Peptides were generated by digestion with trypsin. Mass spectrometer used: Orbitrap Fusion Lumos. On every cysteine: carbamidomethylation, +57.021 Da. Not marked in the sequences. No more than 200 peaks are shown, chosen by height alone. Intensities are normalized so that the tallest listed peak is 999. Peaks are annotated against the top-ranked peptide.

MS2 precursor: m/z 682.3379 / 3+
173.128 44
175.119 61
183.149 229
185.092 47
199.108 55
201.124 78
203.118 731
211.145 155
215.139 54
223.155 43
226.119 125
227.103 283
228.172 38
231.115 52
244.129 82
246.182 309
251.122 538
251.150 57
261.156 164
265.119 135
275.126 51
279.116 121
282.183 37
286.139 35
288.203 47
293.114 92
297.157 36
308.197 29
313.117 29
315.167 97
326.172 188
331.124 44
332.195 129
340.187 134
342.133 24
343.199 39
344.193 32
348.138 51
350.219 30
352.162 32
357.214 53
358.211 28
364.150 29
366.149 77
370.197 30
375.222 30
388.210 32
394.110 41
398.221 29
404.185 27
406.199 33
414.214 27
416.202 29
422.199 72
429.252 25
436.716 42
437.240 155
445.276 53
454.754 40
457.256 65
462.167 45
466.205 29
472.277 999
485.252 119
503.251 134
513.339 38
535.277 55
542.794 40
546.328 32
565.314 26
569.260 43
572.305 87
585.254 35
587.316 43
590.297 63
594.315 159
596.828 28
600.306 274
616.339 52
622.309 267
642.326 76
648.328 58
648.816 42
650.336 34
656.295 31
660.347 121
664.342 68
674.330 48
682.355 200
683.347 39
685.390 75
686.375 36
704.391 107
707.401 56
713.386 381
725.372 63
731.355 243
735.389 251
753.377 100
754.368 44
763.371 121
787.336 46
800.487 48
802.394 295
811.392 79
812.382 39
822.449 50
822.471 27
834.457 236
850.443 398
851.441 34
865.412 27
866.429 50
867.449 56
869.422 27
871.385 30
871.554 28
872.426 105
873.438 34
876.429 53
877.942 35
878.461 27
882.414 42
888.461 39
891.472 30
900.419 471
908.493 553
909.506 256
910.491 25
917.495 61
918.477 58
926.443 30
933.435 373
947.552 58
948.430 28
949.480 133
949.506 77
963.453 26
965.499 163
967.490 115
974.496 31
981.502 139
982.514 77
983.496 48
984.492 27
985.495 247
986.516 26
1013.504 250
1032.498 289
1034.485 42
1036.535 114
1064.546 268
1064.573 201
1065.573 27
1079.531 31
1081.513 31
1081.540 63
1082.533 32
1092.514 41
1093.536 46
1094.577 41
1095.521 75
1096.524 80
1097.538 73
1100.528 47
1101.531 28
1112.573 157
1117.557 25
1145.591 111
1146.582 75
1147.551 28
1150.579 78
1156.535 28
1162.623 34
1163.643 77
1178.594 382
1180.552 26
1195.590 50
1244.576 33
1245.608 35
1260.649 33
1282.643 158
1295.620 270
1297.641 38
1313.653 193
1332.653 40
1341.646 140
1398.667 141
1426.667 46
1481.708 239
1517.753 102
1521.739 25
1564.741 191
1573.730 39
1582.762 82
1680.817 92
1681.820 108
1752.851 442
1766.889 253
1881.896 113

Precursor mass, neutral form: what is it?
By the relation M = (m/z − 1.00728) × 3, M is 2043.992 Da.

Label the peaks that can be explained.
- 246.18: y2 +VK
- 375.22: y3 +E
- 472.28: y4 +P
- 674.33: y6 +SD
- 731.36: y7 +G
- 802.39: y8 +A
- 933.44: y9 +M
- 1032.50: y10 +V
- 1145.59: y11 +I
- 1282.64: y12 +H
- 1766.89: y16
- 279.12: b2 +FM
- 366.15: b3 +S
- 900.42: b7
- 1013.50: b8 +I
- 1112.57: b9 +V
- 622.31: b10++ +M
- 1573.73: b14
- 228.17: y2-H2O
- 357.21: y3-H2O
- 348.14: b3-H2O
- 882.41: b7-H2O
- 648.82: b11-H2O++
- 251.12: a2
- 872.43: a7
- 326.17: int. PEV
- 331.12: int. AGSD
- 342.13: int. DPE
- 350.22: int. HIV
- 388.21: int. HHI
- 398.22: int. LFH
- 485.25: int. SLFH
- 535.28: int. LFHH

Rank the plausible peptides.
{"FMSLFHHIVMAGSDPEVK": "99%"}